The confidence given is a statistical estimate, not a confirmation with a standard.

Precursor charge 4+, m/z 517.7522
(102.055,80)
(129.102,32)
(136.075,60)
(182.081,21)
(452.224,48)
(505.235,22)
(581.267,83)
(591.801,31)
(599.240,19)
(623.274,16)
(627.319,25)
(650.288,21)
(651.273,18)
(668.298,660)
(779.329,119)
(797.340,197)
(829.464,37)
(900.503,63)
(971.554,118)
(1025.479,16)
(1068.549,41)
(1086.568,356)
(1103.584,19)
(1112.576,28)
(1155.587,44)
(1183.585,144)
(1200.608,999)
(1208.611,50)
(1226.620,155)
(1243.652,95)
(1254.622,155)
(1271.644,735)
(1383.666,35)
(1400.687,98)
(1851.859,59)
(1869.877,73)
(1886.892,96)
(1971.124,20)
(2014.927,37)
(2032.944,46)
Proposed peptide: TKRKWEAADNAESERNY
Assignment confidence: 0.99
Precursor mass error: +1.3 ppm; Bonds covered: 9 of 16; Precursor neutral mass: 2066.980 Da; Order taken from the database: T1-E6, A8-D9, R15-N16
Peak identities: 102.06 is E immonium, 136.08 is Y immonium, 182.08 is y1, 452.22 is y3, 581.27 is y4, 591.80 is b10-H2O 2+, 627.32 is b11-H2O 2+, 650.29 is y5-H2O, 651.27 is y5-NH3, 668.30 is y5, 779.33 is y6-H2O, 797.34 is y6, 829.46 is b6, 900.50 is b7, 1068.55 is b9-H2O, 1086.57 is b9, 1183.59 is b10-NH3, 1200.61 is b10, 1243.65 is a11, 1254.62 is b11-NH3, 1271.64 is b11, 1383.67 is b12-NH3, 1400.69 is b12, 1869.88 is b16-NH3, 1886.89 is b16

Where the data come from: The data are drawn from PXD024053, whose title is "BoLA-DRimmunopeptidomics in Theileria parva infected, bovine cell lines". This sample is of Bos taurus origin. Which protease was used? None; the peptides were measured undigested.